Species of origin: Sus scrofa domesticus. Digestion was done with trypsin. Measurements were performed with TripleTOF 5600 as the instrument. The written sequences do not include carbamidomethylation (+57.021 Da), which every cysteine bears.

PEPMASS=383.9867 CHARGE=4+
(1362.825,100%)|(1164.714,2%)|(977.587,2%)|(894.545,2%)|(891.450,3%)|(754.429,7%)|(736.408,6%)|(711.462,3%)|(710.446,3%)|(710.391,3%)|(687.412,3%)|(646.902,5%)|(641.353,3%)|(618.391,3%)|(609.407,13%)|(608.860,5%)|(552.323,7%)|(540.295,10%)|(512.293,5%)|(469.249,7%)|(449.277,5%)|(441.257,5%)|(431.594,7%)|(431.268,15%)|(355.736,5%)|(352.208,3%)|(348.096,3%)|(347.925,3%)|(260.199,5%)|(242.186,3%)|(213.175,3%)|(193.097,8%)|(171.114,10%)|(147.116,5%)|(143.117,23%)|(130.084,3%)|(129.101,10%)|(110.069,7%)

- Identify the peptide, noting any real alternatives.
  GLAGSRPAITHIVLK
Assignment confidence: 99%

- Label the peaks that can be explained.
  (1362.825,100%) y13|(1164.714,2%) ?|(977.587,2%) ?|(894.545,2%) ?|(891.450,3%) ?|(754.429,7%) ?|(736.408,6%) ?|(711.462,3%) ?|(710.446,3%) y6|(710.391,3%) b8|(687.412,3%) ?|(646.902,5%) ?|(641.353,3%) ?|(618.391,3%) ?|(609.407,13%) y5|(608.860,5%) ?|(552.323,7%) ?|(540.295,10%) ?|(512.293,5%) ?|(469.249,7%) ?|(449.277,5%) ?|(441.257,5%) ?|(431.594,7%) ?|(431.268,15%) y12+++|(355.736,5%) y6++|(352.208,3%) ?|(348.096,3%) ?|(347.925,3%) ?|(260.199,5%) y2|(242.186,3%) y2-H2O|(213.175,3%) ?|(193.097,8%) ?|(171.114,10%) b2|(147.116,5%) y1|(143.117,23%) a2|(130.084,3%) y1-NH3|(129.101,10%) y1-H2O|(110.069,7%) H immonium

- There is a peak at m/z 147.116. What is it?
  For m/z 147.116, the assignment is y1: the last residue (K), charge 1+.

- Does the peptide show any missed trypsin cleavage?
  Missed cleavages: none.